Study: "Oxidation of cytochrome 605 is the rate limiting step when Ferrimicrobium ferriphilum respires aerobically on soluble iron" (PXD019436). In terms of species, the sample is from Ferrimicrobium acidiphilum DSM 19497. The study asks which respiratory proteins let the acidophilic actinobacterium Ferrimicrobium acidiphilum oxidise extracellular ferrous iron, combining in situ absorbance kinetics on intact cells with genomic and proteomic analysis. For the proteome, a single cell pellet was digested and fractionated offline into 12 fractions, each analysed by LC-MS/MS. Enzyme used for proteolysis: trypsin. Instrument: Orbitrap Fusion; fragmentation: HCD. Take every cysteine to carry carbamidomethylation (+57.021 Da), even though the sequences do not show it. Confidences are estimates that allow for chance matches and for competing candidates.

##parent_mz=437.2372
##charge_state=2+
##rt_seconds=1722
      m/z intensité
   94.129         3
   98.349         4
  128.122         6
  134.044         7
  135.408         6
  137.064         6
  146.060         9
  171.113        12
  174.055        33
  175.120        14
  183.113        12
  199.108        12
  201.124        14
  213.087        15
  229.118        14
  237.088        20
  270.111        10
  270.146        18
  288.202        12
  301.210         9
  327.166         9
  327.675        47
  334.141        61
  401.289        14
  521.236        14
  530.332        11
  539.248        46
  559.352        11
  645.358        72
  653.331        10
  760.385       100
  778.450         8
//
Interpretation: LDDELIR
Chance of being right: 99%
Mods: none
Calculated mass: 872.4603 Da
Error: -0.6 ppm
Intensity explained: 39%
Cleavages seen: 6 of 6
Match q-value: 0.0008
Measured neutral mass: 872.460 Da
Assigned peaks: 760.385 (y6) | 645.358 (y5) | 175.120 (y1) | 201.124 (a2) | 229.118 (b2) | 401.289 (y3) | 288.202 (y2) | 530.332 (y4)